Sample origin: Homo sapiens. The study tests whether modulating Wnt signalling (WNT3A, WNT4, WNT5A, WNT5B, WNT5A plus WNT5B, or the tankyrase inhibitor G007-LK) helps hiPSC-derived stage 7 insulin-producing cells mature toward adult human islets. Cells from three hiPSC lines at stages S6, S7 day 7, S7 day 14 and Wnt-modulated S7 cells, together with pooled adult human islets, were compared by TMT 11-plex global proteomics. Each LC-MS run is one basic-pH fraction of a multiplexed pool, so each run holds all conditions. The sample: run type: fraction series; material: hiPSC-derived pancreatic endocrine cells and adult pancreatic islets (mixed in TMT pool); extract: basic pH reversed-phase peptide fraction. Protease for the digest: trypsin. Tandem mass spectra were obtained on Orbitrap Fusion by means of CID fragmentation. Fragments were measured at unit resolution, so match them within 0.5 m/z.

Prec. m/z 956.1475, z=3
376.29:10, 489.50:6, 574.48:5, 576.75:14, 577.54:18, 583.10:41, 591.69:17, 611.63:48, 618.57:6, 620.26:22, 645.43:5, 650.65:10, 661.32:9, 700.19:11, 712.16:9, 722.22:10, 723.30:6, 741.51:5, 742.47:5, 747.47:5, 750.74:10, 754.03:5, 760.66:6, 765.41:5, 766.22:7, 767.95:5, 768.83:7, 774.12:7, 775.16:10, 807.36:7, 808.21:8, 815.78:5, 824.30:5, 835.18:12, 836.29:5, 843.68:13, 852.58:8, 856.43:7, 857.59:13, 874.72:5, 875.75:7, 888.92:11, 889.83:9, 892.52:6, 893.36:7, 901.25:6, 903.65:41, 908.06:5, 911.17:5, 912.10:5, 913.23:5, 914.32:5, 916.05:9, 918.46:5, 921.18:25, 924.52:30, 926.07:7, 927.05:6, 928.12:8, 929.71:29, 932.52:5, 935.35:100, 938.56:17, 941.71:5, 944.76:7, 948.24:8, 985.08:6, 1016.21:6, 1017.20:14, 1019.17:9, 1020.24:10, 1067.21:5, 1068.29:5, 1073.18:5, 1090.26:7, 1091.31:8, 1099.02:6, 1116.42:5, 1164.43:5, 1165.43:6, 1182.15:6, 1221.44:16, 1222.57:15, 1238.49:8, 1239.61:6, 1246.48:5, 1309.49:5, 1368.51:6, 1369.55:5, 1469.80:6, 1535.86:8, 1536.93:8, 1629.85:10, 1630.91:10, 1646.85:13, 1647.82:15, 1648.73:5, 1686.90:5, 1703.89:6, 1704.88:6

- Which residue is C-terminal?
  Arginine (R)

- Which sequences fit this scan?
  [TMT6plex]-AK[TMT6plex]YESDM[Oxidation]VTGGYAALINLC[Carbamidomethyl]C[Carbamidomethyl]R, probability 0.99

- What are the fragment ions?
  924.52 [b13++]; 576.75 [b6++]; 835.18 [y6]; 888.92 [b12++]; 700.19 [b8++]; 750.74 [b9++]; 650.65 [b7++]; 722.22 [y5]; 1073.18 [b16++]; 836.29 [y6 isotope]; 932.52 [b4-H2O]

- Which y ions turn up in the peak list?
  y5 and y6.

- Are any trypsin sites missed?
  1 altogether: after K2.

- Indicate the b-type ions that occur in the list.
  b6, b7, b8, b9, b12, b13 and b16.